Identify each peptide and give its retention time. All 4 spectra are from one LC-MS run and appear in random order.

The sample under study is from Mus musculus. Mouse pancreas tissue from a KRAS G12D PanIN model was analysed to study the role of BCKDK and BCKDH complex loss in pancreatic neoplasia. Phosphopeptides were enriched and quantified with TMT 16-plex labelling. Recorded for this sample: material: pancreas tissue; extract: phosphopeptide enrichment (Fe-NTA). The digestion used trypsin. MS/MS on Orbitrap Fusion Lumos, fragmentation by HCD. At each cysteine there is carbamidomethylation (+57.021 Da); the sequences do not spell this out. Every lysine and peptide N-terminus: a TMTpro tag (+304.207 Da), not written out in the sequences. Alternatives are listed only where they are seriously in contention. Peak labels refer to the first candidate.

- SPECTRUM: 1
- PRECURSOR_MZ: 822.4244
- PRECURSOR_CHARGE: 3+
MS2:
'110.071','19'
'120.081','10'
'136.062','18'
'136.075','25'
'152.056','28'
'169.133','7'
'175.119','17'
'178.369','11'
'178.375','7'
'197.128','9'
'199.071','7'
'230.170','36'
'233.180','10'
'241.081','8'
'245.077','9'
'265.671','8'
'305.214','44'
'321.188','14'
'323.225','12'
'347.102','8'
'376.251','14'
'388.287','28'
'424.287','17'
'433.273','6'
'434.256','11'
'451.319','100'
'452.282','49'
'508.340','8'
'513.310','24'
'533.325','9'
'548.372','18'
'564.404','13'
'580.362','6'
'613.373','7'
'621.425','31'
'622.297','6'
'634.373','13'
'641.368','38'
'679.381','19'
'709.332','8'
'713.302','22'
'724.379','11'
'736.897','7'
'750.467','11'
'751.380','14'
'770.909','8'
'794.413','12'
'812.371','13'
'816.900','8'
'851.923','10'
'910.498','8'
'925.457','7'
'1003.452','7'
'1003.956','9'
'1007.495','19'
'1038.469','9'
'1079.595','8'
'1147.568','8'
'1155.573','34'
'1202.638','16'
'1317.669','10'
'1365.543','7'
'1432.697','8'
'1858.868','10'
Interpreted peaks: 175.119 y1 +R; 713.302 y6; 812.371 y7 +V; 925.457 y8 +I; 679.381 y9 2+ +K; 736.897 y10 2+ +D; 794.413 y11 2+ +D; 851.923 y12 2+ +D; 1007.495 y15 2+ +PVD; 452.282 b1 +F; 770.909 b8 2+; 424.287 a1; 120.081 imm. F; 136.075 imm. Y; 305.214 tag ion
Best hit: FPVDDDDKIVGGYTCR
Assignment confidence: 99%
Other possibilities: none close
Recorded at 103.8 min

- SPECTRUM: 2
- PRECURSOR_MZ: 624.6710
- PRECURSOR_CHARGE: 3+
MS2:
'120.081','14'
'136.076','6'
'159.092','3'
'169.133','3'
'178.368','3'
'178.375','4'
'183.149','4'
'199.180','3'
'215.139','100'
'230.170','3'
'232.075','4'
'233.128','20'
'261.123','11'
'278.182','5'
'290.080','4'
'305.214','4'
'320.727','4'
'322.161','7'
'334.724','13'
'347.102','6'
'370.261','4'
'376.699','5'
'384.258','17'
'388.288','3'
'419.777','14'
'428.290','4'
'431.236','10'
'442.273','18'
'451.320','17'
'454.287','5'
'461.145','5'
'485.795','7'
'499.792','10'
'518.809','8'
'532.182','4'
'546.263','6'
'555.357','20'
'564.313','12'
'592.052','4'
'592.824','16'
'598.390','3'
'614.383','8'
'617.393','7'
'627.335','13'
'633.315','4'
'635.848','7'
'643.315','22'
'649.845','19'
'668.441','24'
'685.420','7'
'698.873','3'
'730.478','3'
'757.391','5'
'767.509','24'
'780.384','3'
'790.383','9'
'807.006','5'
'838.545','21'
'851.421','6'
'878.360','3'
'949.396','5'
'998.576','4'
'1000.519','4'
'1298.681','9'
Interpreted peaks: 215.139 y2 +PV; 442.273 b1 +H; 555.357 b2 +I; 278.182 b2 2+; 668.441 b3 +I; 334.724 b3 2+; 767.509 b4 +V; 384.258 b4 2+; 838.545 b5 +A; 419.777 b5 2+; 998.576 b6 +C; 499.792 b6 2+; 564.313 b7 2+ +E; 592.824 b8 2+ +G; 1298.681 b9 +N; 649.845 b9 2+; 232.075 int. AC; 233.128 int. PY-CO; 261.123 int. PY; 290.080 int. CE; 347.102 int. CEG; 461.145 int. CEGN; 136.076 imm. Y; 305.214 tag ion
Best hit: HIIVACEGNPYVPV
Assignment confidence: 99%
Other possibilities: none close
Recorded at 106.2 min

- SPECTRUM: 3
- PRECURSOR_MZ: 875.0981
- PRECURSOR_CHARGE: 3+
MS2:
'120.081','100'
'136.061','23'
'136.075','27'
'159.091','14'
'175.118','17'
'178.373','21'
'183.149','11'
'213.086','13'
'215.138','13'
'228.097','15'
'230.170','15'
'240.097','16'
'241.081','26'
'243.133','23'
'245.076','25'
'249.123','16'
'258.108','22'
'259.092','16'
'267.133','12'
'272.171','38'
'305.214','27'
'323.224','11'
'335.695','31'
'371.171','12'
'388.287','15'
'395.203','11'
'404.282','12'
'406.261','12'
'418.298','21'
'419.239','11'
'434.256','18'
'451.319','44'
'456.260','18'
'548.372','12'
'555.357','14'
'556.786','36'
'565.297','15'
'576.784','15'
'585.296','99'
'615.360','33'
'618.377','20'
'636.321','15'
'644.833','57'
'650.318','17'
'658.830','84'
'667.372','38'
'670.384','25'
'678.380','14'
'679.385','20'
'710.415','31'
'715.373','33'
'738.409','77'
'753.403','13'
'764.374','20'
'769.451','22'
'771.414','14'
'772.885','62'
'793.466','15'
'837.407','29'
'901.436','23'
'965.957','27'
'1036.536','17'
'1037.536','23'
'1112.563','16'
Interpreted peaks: 267.133 y2 +FT; 418.298 b1 +L; 555.357 b2 +H; 670.384 b3 +D; 335.695 b3 2+; 769.451 b4 +V; 1112.563 b7 +NND; 556.786 b7 2+; 585.296 b8 2+ +G; 658.830 b9 2+ +F; 715.373 b10 2+ +L; 772.885 b11 2+ +D; 837.407 b12 2+ +E; 901.436 b13 2+ +Q; 965.957 b14 2+ +E; 249.123 y2-H2O; 576.784 b8-NH3 2+; 650.318 b9-NH3 2+; 764.374 b11-NH3 2+; 215.138 int. EL-CO; 240.097 int. EQ-H2O; 243.133 int. EL; 245.076 int. DE; 258.108 int. EQ; 120.081 imm. F; 305.214 tag ion
Best hit: LHDVNNDGFLDEQELEALFT
Assignment confidence: 99%
Other possibilities: none close
Recorded at 173.2 min

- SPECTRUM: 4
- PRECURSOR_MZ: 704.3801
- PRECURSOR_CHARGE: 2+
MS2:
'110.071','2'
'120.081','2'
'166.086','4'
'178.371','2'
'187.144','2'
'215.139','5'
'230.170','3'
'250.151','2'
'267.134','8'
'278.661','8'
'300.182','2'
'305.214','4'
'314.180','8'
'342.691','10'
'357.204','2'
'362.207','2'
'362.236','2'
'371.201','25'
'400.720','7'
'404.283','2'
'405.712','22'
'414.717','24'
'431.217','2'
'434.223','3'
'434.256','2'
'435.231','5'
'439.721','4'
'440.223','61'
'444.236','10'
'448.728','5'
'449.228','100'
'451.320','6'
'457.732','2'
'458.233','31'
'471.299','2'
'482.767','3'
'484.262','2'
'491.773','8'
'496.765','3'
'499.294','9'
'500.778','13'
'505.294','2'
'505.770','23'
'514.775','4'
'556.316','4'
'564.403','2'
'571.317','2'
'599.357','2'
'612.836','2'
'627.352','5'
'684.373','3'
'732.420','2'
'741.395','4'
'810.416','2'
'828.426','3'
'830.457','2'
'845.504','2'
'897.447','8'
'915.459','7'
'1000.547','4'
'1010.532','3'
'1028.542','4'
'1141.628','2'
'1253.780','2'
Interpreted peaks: 166.086 y1 +F; 267.134 y2 +T; 362.236 b1 +G; 499.294 b2 +H; 556.316 b3 +G; 627.352 b4 +A; 684.373 b5 +G; 741.395 b6 +G; 371.201 b6 2+; 828.426 b7 +S; 414.717 b7 2+; 915.459 b8 +S; 458.233 b8 2+; 1028.542 b9 +I; 514.775 b9 2+; 1141.628 b10 +L; 571.317 b10 2+; 362.207 y3-H2O; 810.416 b7-H2O; 405.712 b7-H2O 2+; 897.447 b8-H2O; 449.228 b8-H2O 2+; 1010.532 b9-H2O; 505.770 b9-H2O 2+; 612.836 b11-H2O 2+; 471.299 a2; 599.357 a4; 1000.547 a9; 187.144 int. LT-CO; 215.139 int. LT; 110.071 imm. H; 120.081 imm. F; 305.214 tag ion
Best hit: GHGAGGSSILTF
Assignment confidence: 99%
Other possibilities: none close
Recorded at 95.5 min